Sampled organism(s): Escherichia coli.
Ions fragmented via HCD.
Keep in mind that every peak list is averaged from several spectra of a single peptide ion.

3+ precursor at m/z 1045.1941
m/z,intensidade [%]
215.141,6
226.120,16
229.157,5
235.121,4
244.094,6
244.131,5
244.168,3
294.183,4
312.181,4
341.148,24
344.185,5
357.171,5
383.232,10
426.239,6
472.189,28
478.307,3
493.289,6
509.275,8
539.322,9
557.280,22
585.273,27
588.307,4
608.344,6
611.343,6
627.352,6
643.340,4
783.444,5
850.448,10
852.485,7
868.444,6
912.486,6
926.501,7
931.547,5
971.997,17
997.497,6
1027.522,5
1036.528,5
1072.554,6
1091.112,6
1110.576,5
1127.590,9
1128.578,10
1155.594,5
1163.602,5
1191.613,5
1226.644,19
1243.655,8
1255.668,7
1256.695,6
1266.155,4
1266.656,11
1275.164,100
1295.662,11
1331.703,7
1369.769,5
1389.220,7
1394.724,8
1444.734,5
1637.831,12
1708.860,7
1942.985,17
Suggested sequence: MPQDLPPVLAEPHAGWVNALEQEWLHR - 99%
Modifications: none; Molecular formula: C143H213N39O39S; Calculated monoisotopic mass: 3132.5604 Da; Matched intensity: 72%; Bond coverage: 16 of 26
Fragment assignments: 226.120: int(PQ), 235.121: int(PH), 244.094: int(QD), 294.183: int(PPV), 312.181: y2, 341.148: int(PQD), 472.189: b4, 478.307: int(PPVLA), 557.280: a5, 585.273: b5, 611.343: y4, 850.448: y6-H2O, 868.444: y6, 971.997: y16++, 997.497: y7, 1027.522: y17-H2O++, 1036.528: y17++, 1110.576: y8, 1128.578: y19++, 1163.602: y9-H2O, 1191.613: b11, 1226.644: y21++, 1266.155: y22-H2O++, 1266.656: y22-NH3++, 1275.164: y22++, 1295.662: y10, 1331.703: y23++, 1389.220: y24++, 1394.724: y11, 1444.734: y25-NH3++, 1637.831: y13, 1708.860: y14, 1942.985: y16